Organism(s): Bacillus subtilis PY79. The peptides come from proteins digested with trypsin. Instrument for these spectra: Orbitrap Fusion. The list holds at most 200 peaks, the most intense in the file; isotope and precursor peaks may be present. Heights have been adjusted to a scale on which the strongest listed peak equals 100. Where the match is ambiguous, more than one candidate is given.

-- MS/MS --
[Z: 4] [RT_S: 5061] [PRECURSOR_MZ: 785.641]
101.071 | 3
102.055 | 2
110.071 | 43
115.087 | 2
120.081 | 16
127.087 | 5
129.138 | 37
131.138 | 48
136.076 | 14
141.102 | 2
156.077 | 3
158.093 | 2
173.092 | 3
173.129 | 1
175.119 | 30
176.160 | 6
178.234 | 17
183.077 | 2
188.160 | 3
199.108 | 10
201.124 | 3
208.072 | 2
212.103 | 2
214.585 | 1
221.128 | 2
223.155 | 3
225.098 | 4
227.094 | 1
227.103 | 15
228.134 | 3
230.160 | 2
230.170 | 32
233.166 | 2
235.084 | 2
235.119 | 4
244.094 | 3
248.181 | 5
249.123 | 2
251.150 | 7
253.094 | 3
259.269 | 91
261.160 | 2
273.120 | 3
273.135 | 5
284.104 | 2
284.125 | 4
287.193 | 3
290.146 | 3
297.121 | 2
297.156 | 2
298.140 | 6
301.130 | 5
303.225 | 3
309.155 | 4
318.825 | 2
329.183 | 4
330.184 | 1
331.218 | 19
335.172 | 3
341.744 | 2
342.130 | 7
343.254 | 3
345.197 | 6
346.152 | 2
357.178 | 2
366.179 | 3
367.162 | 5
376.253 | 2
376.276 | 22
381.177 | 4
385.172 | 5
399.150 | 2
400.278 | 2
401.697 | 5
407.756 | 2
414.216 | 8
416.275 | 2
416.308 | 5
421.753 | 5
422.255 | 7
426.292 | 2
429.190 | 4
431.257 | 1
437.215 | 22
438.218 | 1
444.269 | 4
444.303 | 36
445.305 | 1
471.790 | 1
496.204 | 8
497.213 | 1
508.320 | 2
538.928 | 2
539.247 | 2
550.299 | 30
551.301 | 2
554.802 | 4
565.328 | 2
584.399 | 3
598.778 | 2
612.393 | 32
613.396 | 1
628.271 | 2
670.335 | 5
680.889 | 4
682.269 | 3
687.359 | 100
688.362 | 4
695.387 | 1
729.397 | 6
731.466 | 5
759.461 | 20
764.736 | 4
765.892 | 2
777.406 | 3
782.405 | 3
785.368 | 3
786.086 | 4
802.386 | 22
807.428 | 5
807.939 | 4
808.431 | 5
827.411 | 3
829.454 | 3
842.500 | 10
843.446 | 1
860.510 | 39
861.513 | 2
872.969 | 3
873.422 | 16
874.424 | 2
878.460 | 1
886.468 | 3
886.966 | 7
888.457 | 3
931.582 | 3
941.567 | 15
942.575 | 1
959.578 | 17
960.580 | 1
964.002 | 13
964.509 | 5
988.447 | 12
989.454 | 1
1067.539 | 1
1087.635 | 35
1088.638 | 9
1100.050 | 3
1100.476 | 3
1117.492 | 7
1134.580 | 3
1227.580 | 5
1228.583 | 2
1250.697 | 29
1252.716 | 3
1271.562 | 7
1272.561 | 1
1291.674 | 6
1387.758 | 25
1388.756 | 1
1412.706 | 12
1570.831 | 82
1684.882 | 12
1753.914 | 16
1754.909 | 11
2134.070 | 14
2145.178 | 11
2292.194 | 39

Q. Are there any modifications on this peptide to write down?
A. Yes, it is modified: a TMT 6/10/11-plex tag on the N-terminus and deamidation on N21.

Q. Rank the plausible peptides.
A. {"[TMT6plex]-TLPAFTVQYHPEASPGPEDAN[Deamidated]HLFDR": "confident"}

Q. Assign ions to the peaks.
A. 101.071 -> immonium Q; 102.055 -> immonium E; 110.071 -> immonium H; 120.081 -> immonium F; 129.138 -> tag reporter; 131.138 -> tag reporter; 136.076 -> immonium Y; 158.093 -> y1-NH3; 173.129 -> internal-TV-CO; 175.119 -> y1; 199.108 -> internal-PE-CO; 201.124 -> internal-TV; 221.128 -> internal-FT-CO; 223.155 -> internal-HL-CO; 225.098 -> internal-N[Deamidated]H-CO; 227.103 -> internal-PE; 228.134 -> internal-VQ; 230.170 -> tag ion; 233.166 -> internal-LF-CO; 235.119 -> internal-HP; 249.123 -> internal-FT; 251.150 -> internal-HL; 253.094 -> internal-N[Deamidated]H; 261.160 -> internal-LF; 273.120 -> y2-NH3; 273.135 -> internal-YH-CO; 284.125 -> internal-GPE; 290.146 -> y2; 298.140 -> internal-PEA; 301.130 -> internal-YH; 303.225 -> a1; 329.183 -> internal-TVQ; 330.184 -> internal-TVQ 13C; 331.218 -> b1; 342.130 -> internal-PED; 366.179 -> internal-N[Deamidated]HL; 381.177 -> internal-PGPE; 385.172 -> internal-PEAS; 399.150 -> internal-GPED; 401.697 -> y6 2+; 416.308 -> a2; 426.292 -> b2-H2O; 429.190 -> internal-QYH; 437.215 -> y3; 438.218 -> y3 13C; 444.303 -> b2; 445.305 -> b2 13C; 496.204 -> internal-PGPED; 539.247 -> internal-PEASPG; 550.299 -> y4; 551.301 -> y4 13C; 584.399 -> a4; 612.393 -> b4; 613.396 -> b4 13C; 670.335 -> y5-NH3; 687.359 -> y5; 688.362 -> y5 13C; 731.466 -> a5; 759.461 -> b5; 802.386 -> y6; 807.428 -> b12 2+; 842.500 -> b6-H2O; 860.510 -> b6; 861.513 -> b6 13C; 873.422 -> y7; 874.424 -> y7 13C; 886.468 -> b14 2+; 931.582 -> a7; 941.567 -> b7-H2O; 942.575 -> b7-H2O 13C; 959.578 -> b7; 960.580 -> b7 13C; 988.447 -> y8; 989.454 -> y8 13C; 1067.539 -> b18-H2O 2+; 1087.635 -> b8; 1088.638 -> b8 13C; 1117.492 -> y9; 1250.697 -> b9; 1271.562 -> y11; 1272.561 -> y11 13C; 1387.758 -> b10; 1388.756 -> b10 13C; 1684.882 -> b13; 1753.914 -> b14-H2O; 1754.909 -> b14-H2O 13C; 2134.070 -> b18-H2O